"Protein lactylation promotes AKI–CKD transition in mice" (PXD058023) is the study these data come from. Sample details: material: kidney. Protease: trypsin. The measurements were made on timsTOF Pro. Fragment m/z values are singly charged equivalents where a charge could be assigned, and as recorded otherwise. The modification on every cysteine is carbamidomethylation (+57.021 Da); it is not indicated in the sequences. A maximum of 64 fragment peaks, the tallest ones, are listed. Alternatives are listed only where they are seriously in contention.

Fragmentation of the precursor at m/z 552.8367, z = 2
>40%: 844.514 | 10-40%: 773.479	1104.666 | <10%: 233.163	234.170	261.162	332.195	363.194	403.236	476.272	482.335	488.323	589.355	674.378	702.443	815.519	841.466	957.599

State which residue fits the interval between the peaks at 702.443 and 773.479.
The step is 71.036; alanine (A) has residue mass 71.037 and matches it.

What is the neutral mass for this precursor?
Take the m/z, subtract 1.00728, multiply what remains by 2, and you get 1103.659 Da.

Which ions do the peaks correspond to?
m/z 363.194: y3 +SEK
m/z 476.272: y4 +L
m/z 589.355: y5 +I
m/z 702.443: y6 +I
m/z 773.479: y7 +A
m/z 844.514: y8 +A
m/z 957.599: y9 +I
m/z 261.162: b2 +FI
m/z 332.195: b3 +A
m/z 403.236: b4 +A
m/z 233.163: a2
m/z 1104.666: precursor
m/z 234.170: a2 isotope

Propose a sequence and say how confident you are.
FIAAIILSEK, probability 99%

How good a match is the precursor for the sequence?
The m/z calculates to 552.8368, so the error is -0.2 ppm.